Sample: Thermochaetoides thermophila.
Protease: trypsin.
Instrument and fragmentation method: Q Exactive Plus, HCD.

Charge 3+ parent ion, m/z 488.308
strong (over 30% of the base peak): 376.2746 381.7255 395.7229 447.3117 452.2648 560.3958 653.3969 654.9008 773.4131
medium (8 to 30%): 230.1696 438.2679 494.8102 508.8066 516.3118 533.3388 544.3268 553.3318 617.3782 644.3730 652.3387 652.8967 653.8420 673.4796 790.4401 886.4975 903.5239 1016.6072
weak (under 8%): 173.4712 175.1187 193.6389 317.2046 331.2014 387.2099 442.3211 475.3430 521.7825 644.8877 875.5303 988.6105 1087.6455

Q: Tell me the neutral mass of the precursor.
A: The value is 1461.902 Da, the product of (m/z − 1.00728) and 3.

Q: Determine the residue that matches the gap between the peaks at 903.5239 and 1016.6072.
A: Spacing 113.0833 -> leucine or isoleucine (L/I), residue mass 113.0841.

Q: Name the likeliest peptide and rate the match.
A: [+229.1629]-RFQELIAK[+229.1629], probability 0.99

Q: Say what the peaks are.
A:
  376.27 y1
  447.31 y2
  560.40 y3
  673.48 y4
  193.64 b1++
  533.34 b2
  331.20 b3++
  790.44 b4
  395.72 b4++
  903.52 b5
  452.26 b5++
  1016.61 b6
  508.81 b6++
  1087.65 b7
  544.33 b7++
  516.31 b2-NH3
  644.37 b3-NH3
  773.41 b4-NH3
  387.21 b4-NH3++
  886.50 b5-NH3
  875.53 a5
  988.61 a6
  230.17 cleaved tag

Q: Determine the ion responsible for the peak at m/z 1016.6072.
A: Assignment for m/z 1016.6072: b6, i.e. the first 6 residues (RFQELI), charge 1+.

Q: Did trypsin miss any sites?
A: The sequence shows 1: after R1.

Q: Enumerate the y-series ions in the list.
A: y1, y2, y3 and y4.

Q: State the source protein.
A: Prefoldin subunit 3 (CTHT_0016360, G0S287, Chaetomium thermophilum), residues 46 to 53.